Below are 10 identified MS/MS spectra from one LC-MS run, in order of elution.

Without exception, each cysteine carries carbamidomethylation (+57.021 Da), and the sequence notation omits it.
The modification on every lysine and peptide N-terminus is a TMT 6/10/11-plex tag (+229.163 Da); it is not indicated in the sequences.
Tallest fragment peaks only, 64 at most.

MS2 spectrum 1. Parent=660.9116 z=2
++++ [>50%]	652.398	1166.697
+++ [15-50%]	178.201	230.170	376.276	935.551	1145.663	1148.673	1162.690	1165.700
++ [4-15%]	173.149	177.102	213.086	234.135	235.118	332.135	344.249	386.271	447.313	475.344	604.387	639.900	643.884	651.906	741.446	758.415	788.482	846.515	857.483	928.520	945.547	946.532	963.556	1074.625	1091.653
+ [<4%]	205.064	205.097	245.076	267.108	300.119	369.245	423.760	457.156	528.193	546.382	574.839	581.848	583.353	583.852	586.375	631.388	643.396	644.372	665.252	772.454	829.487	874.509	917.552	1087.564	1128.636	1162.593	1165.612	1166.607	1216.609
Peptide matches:
- RFQNVAK	0.95
Protein: Endoplasmin (Hsp90b1, P08113)
Explained peaks: {"376.276": "y1 +K", "447.313": "y2 +A", "546.382": "y3 +V", "788.482": "y5 +QN", "935.551": "y6 +F", "386.271": "b1 +R", "874.509": "b5", "945.547": "b6 +A", "644.372": "b3-NH3", "758.415": "b4-NH3", "857.483": "b5-NH3", "928.520": "b6-NH3", "846.515": "a5", "917.552": "a6", "651.906": "parent-H2O 2+", "652.398": "parent-NH3 2+", "230.170": "whole tag"}

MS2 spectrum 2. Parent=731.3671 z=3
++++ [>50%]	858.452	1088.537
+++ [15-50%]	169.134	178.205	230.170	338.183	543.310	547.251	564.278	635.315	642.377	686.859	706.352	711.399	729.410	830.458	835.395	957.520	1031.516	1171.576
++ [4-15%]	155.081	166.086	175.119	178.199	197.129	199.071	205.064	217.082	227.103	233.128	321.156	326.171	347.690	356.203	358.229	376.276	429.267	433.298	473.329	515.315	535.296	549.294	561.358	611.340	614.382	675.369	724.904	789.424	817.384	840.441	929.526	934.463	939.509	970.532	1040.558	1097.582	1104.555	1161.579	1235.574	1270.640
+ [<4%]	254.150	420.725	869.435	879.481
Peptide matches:
- QANVSEVM(ox)GPVEAAPEYR	0.99
Protein: U4/U6 small nuclear ribonucleoprotein Prp31 (Prpf31, Q8CCF0)
Explained peaks: {"175.119": "y1 +R", "338.183": "y2 +Y", "564.278": "y4 +PE", "635.315": "y5 +A", "706.352": "y6 +A", "835.395": "y7 +E", "934.463": "y8 +V", "1031.516": "y9 +P", "1088.537": "y10 +G", "1235.574": "y11 +M(ox)", "358.229": "b1 +Q", "429.267": "b2 +A", "543.310": "b3 +N", "642.377": "b4 +V", "729.410": "b5 +S", "858.452": "b6 +E", "957.520": "b7 +V", "1104.555": "b8 +M(ox)", "1161.579": "b9 +G", "321.156": "y2-NH3", "547.251": "y4-NH3", "817.384": "y7-H2O", "1171.576": "y11-CH4SO", "1270.640": "y12-CH4SO", "711.399": "b5-H2O", "840.441": "b6-H2O", "939.509": "b7-H2O", "1040.558": "b8-CH4SO", "1097.582": "b9-CH4SO", "515.315": "a3", "614.382": "a4", "830.458": "a6", "929.526": "a7", "155.081": "GP internal", "169.134": "PV-CO internal", "197.129": "PV internal", "199.071": "SE-H2O internal", "205.064": "M(ox)G internal", "217.082": "SE internal", "227.103": "PE internal", "254.150": "GPV internal", "326.171": "PVE internal", "230.170": "whole tag"}

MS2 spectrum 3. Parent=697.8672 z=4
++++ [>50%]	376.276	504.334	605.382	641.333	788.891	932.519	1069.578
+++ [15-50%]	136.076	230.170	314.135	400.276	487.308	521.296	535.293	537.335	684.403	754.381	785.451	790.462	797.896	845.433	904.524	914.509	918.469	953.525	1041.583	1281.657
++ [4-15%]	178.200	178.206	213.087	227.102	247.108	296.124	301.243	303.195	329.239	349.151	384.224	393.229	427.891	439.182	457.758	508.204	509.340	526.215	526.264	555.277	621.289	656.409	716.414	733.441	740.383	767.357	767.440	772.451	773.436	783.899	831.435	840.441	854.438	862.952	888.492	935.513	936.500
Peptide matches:
- VAHFTFHPDPESLQYGQTQK	0.99
Protein: 2-oxoisovalerate dehydrogenase subunit beta, mitochondrial (Bckdhb, Q6P3A8)
Explained peaks: {"376.276": "y1 +K", "504.334": "y2 +Q", "605.382": "y3 +T", "303.195": "y3 2+", "733.441": "y4 +Q", "790.462": "y5 +G", "953.525": "y6 +Y", "329.239": "b1 +V", "400.276": "b2 +A", "537.335": "b3 +H", "684.403": "b4 +F", "785.451": "b5 +T", "393.229": "b5 2+", "932.519": "b6 +F", "1069.578": "b7 +H", "535.293": "b7 2+", "1281.657": "b9 +PD", "641.333": "b9 2+", "427.891": "b9 3+", "754.381": "b11 2+ +PE", "797.896": "b12 2+ +S", "854.438": "b13 2+ +L", "918.469": "b14 2+ +Q", "487.308": "y2-NH3", "716.414": "y4-NH3", "772.451": "y5-H2O", "773.436": "y5-NH3", "935.513": "y6-H2O", "936.500": "y6-NH3", "767.440": "b5-H2O", "384.224": "b5-H2O 2+", "914.509": "b6-H2O", "457.758": "b6-H2O 2+", "788.891": "b12-H2O 2+", "845.433": "b13-H2O 2+", "301.243": "a1", "509.340": "a3", "656.409": "a4", "904.524": "a6", "1041.583": "a7", "213.087": "PD internal", "227.102": "PE internal", "296.124": "PES-H2O internal", "314.135": "PES internal", "349.151": "QYG internal", "439.182": "PDPE internal", "526.215": "PDPES internal", "555.277": "PESLQ internal", "136.076": "Y immonium", "230.170": "whole tag"}

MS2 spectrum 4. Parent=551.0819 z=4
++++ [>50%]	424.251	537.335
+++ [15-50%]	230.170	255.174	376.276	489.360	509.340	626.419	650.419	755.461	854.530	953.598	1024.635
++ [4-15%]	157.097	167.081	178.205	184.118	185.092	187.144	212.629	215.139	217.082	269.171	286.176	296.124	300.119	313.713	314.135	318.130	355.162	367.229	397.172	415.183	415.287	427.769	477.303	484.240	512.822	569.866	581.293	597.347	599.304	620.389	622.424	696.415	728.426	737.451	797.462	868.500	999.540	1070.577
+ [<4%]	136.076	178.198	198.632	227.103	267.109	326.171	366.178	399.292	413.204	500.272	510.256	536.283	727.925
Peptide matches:
- HGLLPSETIAVVEHIK	0.99
Protein: Pyridoxal phosphate homeostasis protein (Plpbp, Q9Z2Y8)
Explained peaks: {"376.276": "y1 +K", "489.360": "y2 +I", "626.419": "y3 +H", "313.713": "y3 2+", "755.461": "y4 +E", "854.530": "y5 +V", "427.769": "y5 2+", "953.598": "y6 +V", "477.303": "y6 2+", "1024.635": "y7 +A", "512.822": "y7 2+", "727.925": "y11 2+", "367.229": "b1 +H", "184.118": "b1 2+", "424.251": "b2 +G", "212.629": "b2 2+", "537.335": "b3 +L", "269.171": "b3 2+", "650.419": "b4 +L", "737.451": "y4-H2O", "509.340": "a3", "622.424": "a4", "157.097": "PS-CO internal", "167.081": "PS-H2O internal", "185.092": "PS internal", "187.144": "TI-CO internal", "215.139": "TI internal", "217.082": "SE internal", "267.109": "EH internal", "286.176": "TIA internal", "296.124": "PSE-H2O internal", "300.119": "SET-H2O internal", "314.135": "PSE internal", "318.130": "SET internal", "366.178": "VEH internal", "415.183": "PSET internal", "599.304": "PSETIA internal", "230.170": "whole tag"}

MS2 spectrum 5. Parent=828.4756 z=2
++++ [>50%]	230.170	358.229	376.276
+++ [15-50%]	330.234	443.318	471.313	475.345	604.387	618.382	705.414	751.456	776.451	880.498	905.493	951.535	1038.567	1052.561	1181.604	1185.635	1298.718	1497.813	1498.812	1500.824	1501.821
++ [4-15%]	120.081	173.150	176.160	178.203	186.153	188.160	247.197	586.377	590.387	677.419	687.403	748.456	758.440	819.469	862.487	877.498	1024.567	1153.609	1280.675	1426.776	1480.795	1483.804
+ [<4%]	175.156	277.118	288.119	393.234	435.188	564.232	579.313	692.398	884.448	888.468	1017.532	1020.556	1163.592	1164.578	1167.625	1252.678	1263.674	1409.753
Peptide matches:
- QIFSAEFEVK	0.99
Protein: Complement C3 (C3, P01027)
Explained peaks: {"376.276": "y1 +K", "475.345": "y2 +V", "604.387": "y3 +E", "751.456": "y4 +F", "880.498": "y5 +E", "951.535": "y6 +A", "1038.567": "y7 +S", "1185.635": "y8 +F", "1298.718": "y9 +I", "358.229": "b1 +Q", "471.313": "b2 +I", "618.382": "b3 +F", "705.414": "b4 +S", "776.451": "b5 +A", "905.493": "b6 +E", "1052.561": "b7 +F", "1181.604": "b8 +E", "1280.675": "b9 +V", "586.377": "y3-H2O", "862.487": "y5-H2O", "1020.556": "y7-H2O", "1167.625": "y8-H2O", "687.403": "b4-H2O", "758.440": "b5-H2O", "888.468": "b6-NH3", "1163.592": "b8-H2O", "1164.578": "b8-NH3", "330.234": "a1", "443.318": "a2", "590.387": "a3", "677.419": "a4", "748.456": "a5", "877.498": "a6", "1024.567": "a7", "1153.609": "a8", "1252.678": "a9", "819.469": "parent-H2O 2+", "277.118": "EF internal", "288.119": "SAE internal", "435.188": "FSAE internal", "120.081": "F immonium", "230.170": "whole tag"}

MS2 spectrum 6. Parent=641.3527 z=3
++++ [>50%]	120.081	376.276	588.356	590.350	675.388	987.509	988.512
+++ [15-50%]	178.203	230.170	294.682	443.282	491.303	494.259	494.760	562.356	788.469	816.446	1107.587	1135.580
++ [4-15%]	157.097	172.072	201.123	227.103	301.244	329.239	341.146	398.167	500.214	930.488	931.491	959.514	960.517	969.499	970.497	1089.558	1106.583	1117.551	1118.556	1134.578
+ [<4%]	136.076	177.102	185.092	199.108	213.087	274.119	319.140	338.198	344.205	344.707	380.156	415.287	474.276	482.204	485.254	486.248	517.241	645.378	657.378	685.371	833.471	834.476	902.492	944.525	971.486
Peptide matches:
- VNFPENGFLSPDK	0.99
Protein: DnaJ homolog subfamily A member 1 (Dnaja1, P63037)
Explained peaks: {"376.276": "y1 +K", "491.303": "y2 +D", "588.356": "y3 +P", "294.682": "y3 2+", "675.388": "y4 +S", "338.198": "y4 2+", "788.469": "y5 +L", "329.239": "b1 +V", "443.282": "b2 +N", "590.350": "b3 +F", "816.446": "b5 +PE", "930.488": "b6 +N", "987.509": "b7 +G", "1134.578": "b8 +F", "474.276": "y2-NH3", "657.378": "y4-H2O", "969.499": "b7-H2O", "1117.551": "b8-NH3", "301.244": "a1", "415.287": "a2", "562.356": "a3", "902.492": "a6", "959.514": "a7", "1106.583": "a8", "157.097": "SP-CO internal", "172.072": "NG internal", "185.092": "SP internal", "199.108": "PE-CO internal", "201.123": "LS internal", "213.087": "PD internal", "227.103": "PE internal", "319.140": "NGF internal", "341.146": "PEN internal", "398.167": "PENG internal", "120.081": "F immonium", "230.170": "whole tag", "931.491": "b6 13C", "960.517": "a7 13C", "988.512": "b7 13C", "1118.556": "b8-NH3 13C"}

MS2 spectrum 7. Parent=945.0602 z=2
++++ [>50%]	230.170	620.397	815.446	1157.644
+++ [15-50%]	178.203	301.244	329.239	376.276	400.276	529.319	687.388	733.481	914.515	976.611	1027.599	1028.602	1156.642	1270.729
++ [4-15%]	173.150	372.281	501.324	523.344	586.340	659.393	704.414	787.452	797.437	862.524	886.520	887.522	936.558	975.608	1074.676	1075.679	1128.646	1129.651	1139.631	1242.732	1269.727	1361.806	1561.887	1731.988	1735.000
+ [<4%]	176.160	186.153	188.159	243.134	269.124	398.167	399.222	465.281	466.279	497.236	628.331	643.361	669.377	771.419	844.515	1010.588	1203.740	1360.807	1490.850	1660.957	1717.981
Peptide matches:
- VAEGTQVLELPFK	0.99
Protein: Antithrombin-III (Serpinc1, P32261)
Explained peaks: {"376.276": "y1 +K", "523.344": "y2 +F", "620.397": "y3 +P", "733.481": "y4 +L", "862.524": "y5 +E", "975.608": "y6 +L", "1074.676": "y7 +V", "1360.807": "y10 +GTQ", "329.239": "b1 +V", "400.276": "b2 +A", "529.319": "b3 +E", "586.340": "b4 +G", "687.388": "b5 +T", "815.446": "b6 +Q", "914.515": "b7 +V", "1027.599": "b8 +L", "1156.642": "b9 +E", "1269.727": "b10 +L", "844.515": "y5-H2O", "669.377": "b5-H2O", "797.437": "b6-H2O", "301.244": "a1", "372.281": "a2", "501.324": "a3", "659.393": "a5", "787.452": "a6", "886.520": "a7", "1128.646": "a9", "243.134": "LE internal", "230.170": "whole tag", "887.522": "a7 13C", "976.611": "y6 13C", "1028.602": "b8 13C", "1157.644": "b9 13C"}

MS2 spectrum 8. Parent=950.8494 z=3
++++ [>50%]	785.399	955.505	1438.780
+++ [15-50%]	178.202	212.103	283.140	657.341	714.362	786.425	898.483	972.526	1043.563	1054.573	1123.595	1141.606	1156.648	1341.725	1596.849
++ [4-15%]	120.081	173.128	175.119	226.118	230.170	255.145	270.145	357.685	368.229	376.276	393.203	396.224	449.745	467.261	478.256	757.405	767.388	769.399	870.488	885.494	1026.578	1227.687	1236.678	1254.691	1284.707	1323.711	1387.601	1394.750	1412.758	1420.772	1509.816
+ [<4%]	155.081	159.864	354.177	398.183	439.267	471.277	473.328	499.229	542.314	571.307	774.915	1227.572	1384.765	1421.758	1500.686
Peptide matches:
- GPSADGALGVSISAPGGAIASVPNWTLR	0.99
Protein: Tripeptidyl-peptidase 2 (Tpp2, Q64514)
Explained peaks: {"175.119": "y1 +R", "786.425": "y6", "885.494": "y7 +V", "972.526": "y8 +S", "1043.563": "y9 +A", "1156.648": "y10 +I", "1227.687": "y11 +A", "1284.707": "y12 +G", "1438.780": "y14 +PG", "1596.849": "y16 +SA", "471.277": "b3 +GPS", "542.314": "b4 +A", "657.341": "b5 +D", "714.362": "b6 +G", "785.399": "b7 +A", "898.483": "b8 +L", "955.505": "b9 +G", "1054.573": "b10 +V", "1141.606": "b11 +S", "1254.691": "b12 +I", "1341.725": "b13 +S", "1412.758": "b14 +A", "1509.816": "b15 +P", "769.399": "y6-NH3", "478.256": "y8-NH3 2+", "1420.772": "y14-H2O", "1421.758": "y14-NH3", "767.388": "b7-H2O", "1123.595": "b11-H2O", "1236.678": "b12-H2O", "1323.711": "b13-H2O", "1394.750": "b14-H2O", "757.405": "a7", "870.488": "a8", "1026.578": "a10", "1384.765": "a14", "155.081": "PG internal", "212.103": "PN internal", "226.118": "APG internal", "283.140": "APGG internal", "396.224": "PGGAI internal", "398.183": "PNW internal", "467.261": "PGGAIA internal", "499.229": "PNWT internal", "230.170": "whole tag"}

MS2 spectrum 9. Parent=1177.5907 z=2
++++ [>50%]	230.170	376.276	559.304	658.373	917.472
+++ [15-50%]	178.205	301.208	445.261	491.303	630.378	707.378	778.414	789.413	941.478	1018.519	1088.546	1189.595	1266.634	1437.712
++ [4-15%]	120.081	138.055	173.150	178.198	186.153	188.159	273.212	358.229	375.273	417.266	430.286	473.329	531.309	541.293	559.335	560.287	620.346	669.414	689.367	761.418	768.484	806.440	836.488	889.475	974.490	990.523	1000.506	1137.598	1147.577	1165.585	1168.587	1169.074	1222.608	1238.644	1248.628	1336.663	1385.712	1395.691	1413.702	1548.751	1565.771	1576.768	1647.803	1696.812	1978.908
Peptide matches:
- AGSNVMQTFTFYASEDK	0.99
Explained peaks: {"376.276": "y1 +K", "491.303": "y2 +D", "620.346": "y3 +E", "707.378": "y4 +S", "778.414": "y5 +A", "941.478": "y6 +Y", "1088.546": "y7 +F", "1189.595": "y8 +T", "1336.663": "y9 +F", "1437.712": "y10 +T", "1565.771": "y11 +Q", "1696.812": "y12 +M", "301.208": "b1 +A", "358.229": "b2 +G", "445.261": "b3 +S", "559.304": "b4 +N", "658.373": "b5 +V", "789.413": "b6 +M", "917.472": "b7 +Q", "1018.519": "b8 +T", "1165.585": "b9 +F", "1266.634": "b10 +T", "1413.702": "b11 +F", "1576.768": "b12 +Y", "1647.803": "b13 +A", "1978.908": "b16 +SED", "689.367": "y4-H2O", "1548.751": "y11-NH3", "541.293": "b4-H2O", "1000.506": "b8-H2O", "1147.577": "b9-H2O", "1248.628": "b10-H2O", "1395.691": "b11-H2O", "273.212": "a1", "417.266": "a3", "531.309": "a4", "630.378": "a5", "761.418": "a6", "889.475": "a7", "990.523": "a8", "1137.598": "a9", "1238.644": "a10", "1385.712": "a11", "1168.587": "parent-H2O 2+", "1169.074": "parent-NH3 2+", "120.081": "F immonium", "230.170": "whole tag"}

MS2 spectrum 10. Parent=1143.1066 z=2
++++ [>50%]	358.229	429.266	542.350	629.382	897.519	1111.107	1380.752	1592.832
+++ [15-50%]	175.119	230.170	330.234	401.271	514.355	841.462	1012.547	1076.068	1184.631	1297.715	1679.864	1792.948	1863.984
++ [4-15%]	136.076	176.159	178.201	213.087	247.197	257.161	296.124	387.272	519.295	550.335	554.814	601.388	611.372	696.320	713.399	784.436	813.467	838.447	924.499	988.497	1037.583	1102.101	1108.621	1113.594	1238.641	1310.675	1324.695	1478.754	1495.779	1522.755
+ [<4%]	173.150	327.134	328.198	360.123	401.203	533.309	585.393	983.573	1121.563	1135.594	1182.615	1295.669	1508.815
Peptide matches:
- QALSPDM(ox)LATDLAYYLVR	0.99
Protein: Argininosuccinate lyase (Asl, Q91YI0)
Explained peaks: {"175.119": "y1 +R", "387.272": "y3 +LV", "550.335": "y4 +Y", "713.399": "y5 +Y", "784.436": "y6 +A", "897.519": "y7 +L", "1012.547": "y8 +D", "1113.594": "y9 +T", "1184.631": "y10 +A", "1297.715": "y11 +L", "358.229": "b1 +Q", "429.266": "b2 +A", "542.350": "b3 +L", "629.382": "b4 +S", "841.462": "b6 +PD", "988.497": "b7 +M(ox)", "257.161": "y2-NH3", "533.309": "y4-NH3", "1380.752": "y12-CH4SO", "1495.779": "y13-CH4SO", "1592.832": "y14-CH4SO", "1679.864": "y15-CH4SO", "1792.948": "y16-CH4SO", "1863.984": "y17-CH4SO", "611.372": "b4-H2O", "924.499": "b7-CH4SO", "1037.583": "b8-CH4SO", "1108.621": "b9-CH4SO", "1324.695": "b11-CH4SO", "1508.815": "b13-CH4SO", "330.234": "a1", "401.271": "a2", "514.355": "a3", "601.388": "a4", "813.467": "a6", "1111.107": "parent-CH4SO 2+", "213.087": "PD internal", "327.134": "YY internal", "360.123": "PDM(ox) internal", "401.203": "LATD internal", "136.076": "Y immonium", "230.170": "whole tag"}

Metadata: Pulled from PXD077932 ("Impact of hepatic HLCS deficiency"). Material from Mus musculus was analysed. The protease here was trypsin. The fragmentation method was HCD, and the measurements were made on Orbitrap Fusion Lumos.